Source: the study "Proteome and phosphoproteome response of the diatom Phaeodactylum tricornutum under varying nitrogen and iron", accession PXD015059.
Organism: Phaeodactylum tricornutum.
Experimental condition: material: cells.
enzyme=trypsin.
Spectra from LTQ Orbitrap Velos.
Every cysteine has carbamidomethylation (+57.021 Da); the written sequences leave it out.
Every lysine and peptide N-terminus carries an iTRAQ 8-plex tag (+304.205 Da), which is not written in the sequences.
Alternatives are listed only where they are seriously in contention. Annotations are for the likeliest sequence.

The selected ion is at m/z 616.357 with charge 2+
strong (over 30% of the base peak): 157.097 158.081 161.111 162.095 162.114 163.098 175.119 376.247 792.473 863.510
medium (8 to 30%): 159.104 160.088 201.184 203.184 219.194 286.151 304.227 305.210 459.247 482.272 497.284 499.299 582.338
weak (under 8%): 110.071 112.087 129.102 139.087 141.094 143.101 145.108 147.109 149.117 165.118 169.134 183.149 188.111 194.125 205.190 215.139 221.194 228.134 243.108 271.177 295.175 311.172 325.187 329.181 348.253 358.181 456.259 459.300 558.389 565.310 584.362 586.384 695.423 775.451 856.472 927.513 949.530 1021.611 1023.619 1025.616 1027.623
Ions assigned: y1 175.12; y4 499.30; y7 856.47; b1 376.25; b3 586.38; y2-NH3 286.15; y4-NH3 482.27; y5-CH4SO 582.34; y6-CH4SO 695.42; y7-CH4SO 792.47; a1 348.25; a3 558.39; p-CH4SO++ 584.36; imm. R-NH3 112.09; whole tag 305.21
Best match: APIM[Oxidation]PVQR, very strong
Modifications: oxidation on M4
Formula: C47[13C]7H94N15[15N]O14S
Calculated monoisotopic mass: 1230.7061 Da
Intensity explained: 28%
From protein: histone acetyltransferase (PHATRDRAFT_45764, B7FZQ7)
Protein positions: 474-481
Neutral mass: 1230.699 Da